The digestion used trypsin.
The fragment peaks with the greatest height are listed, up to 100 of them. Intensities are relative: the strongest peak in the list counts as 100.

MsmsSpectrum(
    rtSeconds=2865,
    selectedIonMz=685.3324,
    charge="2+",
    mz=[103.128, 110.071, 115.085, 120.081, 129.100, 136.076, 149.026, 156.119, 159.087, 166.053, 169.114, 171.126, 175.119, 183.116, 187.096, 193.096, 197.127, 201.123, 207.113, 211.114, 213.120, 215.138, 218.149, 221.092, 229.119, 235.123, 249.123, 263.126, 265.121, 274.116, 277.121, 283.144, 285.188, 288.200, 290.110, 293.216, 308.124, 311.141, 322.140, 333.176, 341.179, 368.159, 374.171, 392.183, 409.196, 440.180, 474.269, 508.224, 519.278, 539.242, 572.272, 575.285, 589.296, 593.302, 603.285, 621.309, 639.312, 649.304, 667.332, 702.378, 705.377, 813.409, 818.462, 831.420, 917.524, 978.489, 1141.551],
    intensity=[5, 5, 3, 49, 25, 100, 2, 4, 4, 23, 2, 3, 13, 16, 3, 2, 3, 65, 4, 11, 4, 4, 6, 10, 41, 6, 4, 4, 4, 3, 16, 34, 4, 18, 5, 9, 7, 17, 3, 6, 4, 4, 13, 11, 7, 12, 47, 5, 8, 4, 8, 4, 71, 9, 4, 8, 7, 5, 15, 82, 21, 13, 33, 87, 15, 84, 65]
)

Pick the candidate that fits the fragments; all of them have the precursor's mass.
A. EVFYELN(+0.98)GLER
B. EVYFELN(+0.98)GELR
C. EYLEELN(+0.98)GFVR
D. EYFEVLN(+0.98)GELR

EVYFELN(+0.98)GELR, labeled B. Series b and y, matched ions: 8 for A, 11 for B, 2 for C and 6 for D.

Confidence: 0.99
Identified fragments: 136.08 (imm Y), 831.42 (y7), 978.49 (y8), 702.38 (y6), 589.30 (y5), 1141.55 (y9), 201.12 (a2), 120.08 (imm F), 474.27 (y4), 229.12 (b2), 283.14 (int(YF-CO)), 288.20 (y2), 311.14 (int(YF)), 277.12 (int(FE)), 175.12 (y1), 374.17 (b3-H2O), 813.41 (y7-H2O), 440.18 (int(YFE)), 392.18 (b3), 572.27 (y5-NH3), 249.12 (int(FE-CO)), 539.24 (b4)